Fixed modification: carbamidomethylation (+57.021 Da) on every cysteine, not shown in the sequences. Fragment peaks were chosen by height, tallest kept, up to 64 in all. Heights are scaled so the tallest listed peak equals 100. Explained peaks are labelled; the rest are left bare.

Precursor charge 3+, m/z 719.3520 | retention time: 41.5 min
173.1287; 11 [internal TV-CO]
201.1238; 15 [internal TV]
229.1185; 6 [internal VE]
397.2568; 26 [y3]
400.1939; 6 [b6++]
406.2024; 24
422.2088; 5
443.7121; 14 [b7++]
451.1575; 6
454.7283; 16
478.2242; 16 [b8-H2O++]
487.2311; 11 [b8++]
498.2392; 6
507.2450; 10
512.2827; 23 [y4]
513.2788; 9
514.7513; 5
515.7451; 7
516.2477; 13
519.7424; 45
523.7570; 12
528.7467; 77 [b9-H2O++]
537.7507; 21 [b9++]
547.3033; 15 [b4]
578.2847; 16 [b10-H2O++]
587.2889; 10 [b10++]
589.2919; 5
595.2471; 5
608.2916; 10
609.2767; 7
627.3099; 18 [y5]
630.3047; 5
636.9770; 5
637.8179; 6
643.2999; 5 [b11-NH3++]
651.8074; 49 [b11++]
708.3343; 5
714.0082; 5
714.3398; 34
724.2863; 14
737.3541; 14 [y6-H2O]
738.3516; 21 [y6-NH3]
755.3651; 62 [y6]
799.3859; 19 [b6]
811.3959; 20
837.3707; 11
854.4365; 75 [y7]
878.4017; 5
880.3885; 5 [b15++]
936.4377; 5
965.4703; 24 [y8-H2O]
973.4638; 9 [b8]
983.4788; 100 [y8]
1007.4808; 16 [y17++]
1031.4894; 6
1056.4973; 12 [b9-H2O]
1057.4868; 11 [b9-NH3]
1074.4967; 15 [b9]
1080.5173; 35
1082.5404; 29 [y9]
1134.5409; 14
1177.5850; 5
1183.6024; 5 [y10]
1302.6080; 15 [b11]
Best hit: [+43.0058]-VTFRHDSSTVEVQDDHIK
Match confidence: 99%
Modified residues: carbamylation on the N-terminus
Elemental formula: C91H142N28O33
Monoisotopic mass: 2155.0294 Da
Precursor error: +2.2 ppm
Bonds covered: 12 of 17
Order not shown by the fragments: T2-R4, H5-D6, H16-K18

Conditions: The sample comes from Homo sapiens. Experimental condition: strain: U2OS; treatment: hydroxyurea; time: 24 h; extract: His10-SUMO-2 conjugate purification (denaturing). Proteins were digested with trypsin. Acquired with HCD fragmentation.